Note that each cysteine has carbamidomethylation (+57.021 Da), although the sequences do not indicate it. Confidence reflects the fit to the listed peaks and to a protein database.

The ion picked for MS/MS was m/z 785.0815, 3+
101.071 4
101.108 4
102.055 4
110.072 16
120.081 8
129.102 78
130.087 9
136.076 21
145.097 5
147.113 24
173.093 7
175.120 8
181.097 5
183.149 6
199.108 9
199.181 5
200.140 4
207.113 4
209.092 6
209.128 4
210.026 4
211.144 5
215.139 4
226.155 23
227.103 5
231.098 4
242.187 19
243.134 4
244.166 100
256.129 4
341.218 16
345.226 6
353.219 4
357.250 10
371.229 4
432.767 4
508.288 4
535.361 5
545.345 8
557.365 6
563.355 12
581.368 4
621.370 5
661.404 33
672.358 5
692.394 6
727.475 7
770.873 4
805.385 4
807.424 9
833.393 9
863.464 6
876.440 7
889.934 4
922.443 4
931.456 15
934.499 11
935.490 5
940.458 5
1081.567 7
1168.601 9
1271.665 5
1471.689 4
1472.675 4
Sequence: EPLKLEDSVAYEDHGITVLPK
Confidence: strong
Other candidates: -
Mods: none; Calculated mass: 2352.2213 Da; Precursor mass error: +0.6 ppm; Bonds covered: 9 of 20; Observed mass: 2352.223 Da; Order not fixed by the main ion series: E1-P2, L3-L5, E6-A10, Y11-D13, G15-I16, T17-V18
Assignments: {"147.11": "y1+", "244.17": "y2+", "357.25": "y3+", "557.37": "y5+", "727.48": "y7+", "432.77": "y8++", "1271.67": "y11+", "227.10": "b2+", "581.37": "b5+", "129.10": "y1-H2O+", "130.09": "y1-NH3+", "226.16": "y2-H2O+", "209.09": "b2-H2O+", "563.36": "b5-H2O+", "692.39": "b6-H2O+", "807.42": "b7-H2O+", "1471.69": "b13-H2O+", "1472.68": "b13-NH3+", "833.39": "b15-H2O++", "889.93": "b16-H2O++", "940.46": "b17-H2O++", "102.06": "a1+", "199.11": "a2+", "183.15": "int(PL-CO)", "211.14": "int(PL)", "215.14": "int(IT)", "242.19": "int(LK)", "243.13": "int(LE)", "353.22": "int(KLE-H2O)", "371.23": "int(KLE)", "101.11": "imm K", "110.07": "imm H", "136.08": "imm Y"}

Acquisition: This sample is of Homo sapiens origin. Sample conditions: material: ejaculated spermatozoa. The peptides come from proteins digested with trypsin. MS/MS fragmentation: HCD.